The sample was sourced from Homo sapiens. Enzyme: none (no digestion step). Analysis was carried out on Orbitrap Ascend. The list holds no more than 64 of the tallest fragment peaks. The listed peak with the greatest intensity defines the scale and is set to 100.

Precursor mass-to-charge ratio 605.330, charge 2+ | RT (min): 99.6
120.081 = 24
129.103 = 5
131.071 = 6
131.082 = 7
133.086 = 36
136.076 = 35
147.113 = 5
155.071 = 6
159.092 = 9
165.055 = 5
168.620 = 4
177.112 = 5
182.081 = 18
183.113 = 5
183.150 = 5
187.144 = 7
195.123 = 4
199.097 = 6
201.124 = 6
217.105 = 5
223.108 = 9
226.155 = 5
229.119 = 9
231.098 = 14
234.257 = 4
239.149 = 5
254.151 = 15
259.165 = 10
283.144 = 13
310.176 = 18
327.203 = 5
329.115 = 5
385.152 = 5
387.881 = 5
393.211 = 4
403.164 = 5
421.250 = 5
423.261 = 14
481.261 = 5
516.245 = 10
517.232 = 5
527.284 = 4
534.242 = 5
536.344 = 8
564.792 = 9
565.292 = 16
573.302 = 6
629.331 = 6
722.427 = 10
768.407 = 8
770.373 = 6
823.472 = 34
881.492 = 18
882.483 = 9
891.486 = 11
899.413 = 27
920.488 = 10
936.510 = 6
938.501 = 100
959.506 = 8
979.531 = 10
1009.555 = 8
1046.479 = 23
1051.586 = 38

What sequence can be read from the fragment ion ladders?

Precursor m/z 605.330, charge 2+, neutral mass 1208.645 Da.

y series | from C-terminus | start H2O + H+ (19.018):
y1 147.113: +128.095 = K
y2 310.176: +163.063 = Y
y3 423.261: +113.085 = L/I
y4 536.344: +113.083 = L/I
y5 722.427: +186.083 = W
y6 823.472: +101.045 = T
y7 938.501: +115.029 = D
y8 1051.586: +113.085 = L/I
Step from the final y ion to the whole peptide (MH+): 158.07 = possibly A + S, or G + T

Combined: [158.07]LDTWLLYK. These steps give only the mass of each gap. Read L as L or I.

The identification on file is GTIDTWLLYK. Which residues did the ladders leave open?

- GT: calculated 158.069, observed 158.07
Peptide mass: 1208.644 Da (calculated).

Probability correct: 99%
Peak annotations: 147.113 -> y1, 310.176 -> y2, 423.261 -> y3, 536.344 -> y4, 722.427 -> y5, 823.472 -> y6, 938.501 -> y7, 1051.586 -> y8, 129.103 -> y1-H2O, 920.488 -> y7-H2O, 254.151 -> b3-H2O, 131.082 -> a2, 201.124 -> int(ID-CO), 229.119 -> int(ID), 385.152 -> int(DTW-H2O), 403.164 -> int(DTW), 516.245 -> int(IDTW), 136.076 -> immonium Y, 159.092 -> immonium W